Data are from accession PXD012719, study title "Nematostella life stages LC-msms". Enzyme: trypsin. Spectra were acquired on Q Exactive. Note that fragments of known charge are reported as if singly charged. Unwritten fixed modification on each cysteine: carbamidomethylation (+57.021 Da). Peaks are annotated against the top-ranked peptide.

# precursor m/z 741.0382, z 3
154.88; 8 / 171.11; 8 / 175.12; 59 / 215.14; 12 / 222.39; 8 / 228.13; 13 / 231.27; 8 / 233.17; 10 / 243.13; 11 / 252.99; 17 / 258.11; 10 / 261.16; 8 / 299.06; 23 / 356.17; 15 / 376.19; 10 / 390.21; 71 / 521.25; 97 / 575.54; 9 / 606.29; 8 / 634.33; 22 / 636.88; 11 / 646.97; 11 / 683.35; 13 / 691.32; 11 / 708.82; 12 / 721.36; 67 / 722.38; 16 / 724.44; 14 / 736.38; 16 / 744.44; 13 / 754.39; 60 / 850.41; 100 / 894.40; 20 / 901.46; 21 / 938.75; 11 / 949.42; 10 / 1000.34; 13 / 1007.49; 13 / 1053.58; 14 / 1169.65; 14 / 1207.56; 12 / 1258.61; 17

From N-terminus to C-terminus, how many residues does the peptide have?
Its length is 19 residues.

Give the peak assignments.
175.12 = y1 +R | 390.21 = y3 +SQ | 521.25 = y4 +M | 634.33 = y5 +L | 721.36 = y6 +S | 850.41 = y7 +E | 1207.56 = y10 +DEL | 356.17 = b3 +FHA | 754.39 = b7 | 901.46 = b8 +F | 1258.61 = b11 +LDE | 215.14 = int(TI) | 233.17 = int(IF-CO) | 243.13 = int(EL) | 261.16 = int(IF) | 376.19 = int(FLD)

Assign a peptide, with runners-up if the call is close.
FHAPSTIFLDELESLMSQR
Posterior probability: 99%